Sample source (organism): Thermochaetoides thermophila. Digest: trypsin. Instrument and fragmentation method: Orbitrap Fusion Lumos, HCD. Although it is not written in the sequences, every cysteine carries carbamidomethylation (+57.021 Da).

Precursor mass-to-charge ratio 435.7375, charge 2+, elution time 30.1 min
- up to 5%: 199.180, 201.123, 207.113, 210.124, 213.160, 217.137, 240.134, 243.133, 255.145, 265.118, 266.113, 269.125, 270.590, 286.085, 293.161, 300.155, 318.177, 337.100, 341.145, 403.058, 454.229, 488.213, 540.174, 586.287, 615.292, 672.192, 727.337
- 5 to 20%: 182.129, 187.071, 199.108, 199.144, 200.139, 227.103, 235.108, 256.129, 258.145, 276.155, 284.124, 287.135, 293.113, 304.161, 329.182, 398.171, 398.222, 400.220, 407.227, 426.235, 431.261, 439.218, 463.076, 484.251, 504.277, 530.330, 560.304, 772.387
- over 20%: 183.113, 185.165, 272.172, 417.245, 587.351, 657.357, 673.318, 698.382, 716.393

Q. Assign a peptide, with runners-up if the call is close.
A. GPEGILER (secure, 99%)

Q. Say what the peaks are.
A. y2 = 304.161, y3 = 417.245, y4 = 530.330, y5 = 587.351, y6 = 716.393, y7++ = 407.227, b3 = 284.124, b4 = 341.145, b5 = 454.229, y2-NH3 = 287.135, y3-NH3 = 400.220, y6-H2O = 698.382, y7-H2O++ = 398.222, b3-H2O = 266.113, a3 = 256.129, a5 = 426.235, internal EG = 187.071, internal PE-CO = 199.108, internal PE = 227.103, internal LE = 243.133, internal EGI = 300.155
Looks chimeric with: VVSFYEK [z=2] - b2 = 199.144, y2 = 276.155, y3 = 439.218, y4 = 586.287, y5 = 673.318, y6 = 772.387